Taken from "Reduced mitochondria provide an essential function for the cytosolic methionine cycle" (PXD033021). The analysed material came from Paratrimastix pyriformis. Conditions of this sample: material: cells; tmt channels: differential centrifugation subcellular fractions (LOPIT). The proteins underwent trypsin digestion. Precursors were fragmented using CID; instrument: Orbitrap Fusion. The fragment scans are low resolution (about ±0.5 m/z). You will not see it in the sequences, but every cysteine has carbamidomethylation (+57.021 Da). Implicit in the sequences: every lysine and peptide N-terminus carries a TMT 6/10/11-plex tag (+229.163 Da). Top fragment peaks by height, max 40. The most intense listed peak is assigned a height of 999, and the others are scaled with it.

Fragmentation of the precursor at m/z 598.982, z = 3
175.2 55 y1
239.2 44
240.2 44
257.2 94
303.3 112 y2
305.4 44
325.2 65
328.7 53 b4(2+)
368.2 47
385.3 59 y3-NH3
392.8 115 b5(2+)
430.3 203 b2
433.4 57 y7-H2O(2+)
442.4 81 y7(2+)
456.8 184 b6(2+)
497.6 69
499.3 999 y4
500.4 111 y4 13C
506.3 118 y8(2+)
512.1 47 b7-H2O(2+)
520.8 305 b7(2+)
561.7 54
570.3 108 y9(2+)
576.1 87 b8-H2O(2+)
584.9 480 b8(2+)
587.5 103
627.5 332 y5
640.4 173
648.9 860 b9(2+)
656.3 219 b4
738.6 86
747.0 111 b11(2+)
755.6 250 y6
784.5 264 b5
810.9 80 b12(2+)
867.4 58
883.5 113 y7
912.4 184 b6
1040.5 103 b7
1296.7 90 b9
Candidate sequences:
- AEPEQQQQQPVQR (high, 99%)
Molecular formula: C72[13C]4H124N23[15N]O26
Monoisotopic mass: 1793.9223 Da
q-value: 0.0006
Protein: Ribosome biogenesis protein NSA1 (PAPYR_8257, A0ABQ8UCK6)
Observed mass: 1793.924 Da
Residues whose order the peaks leave open: A1-E2, P3-E4, P10-V11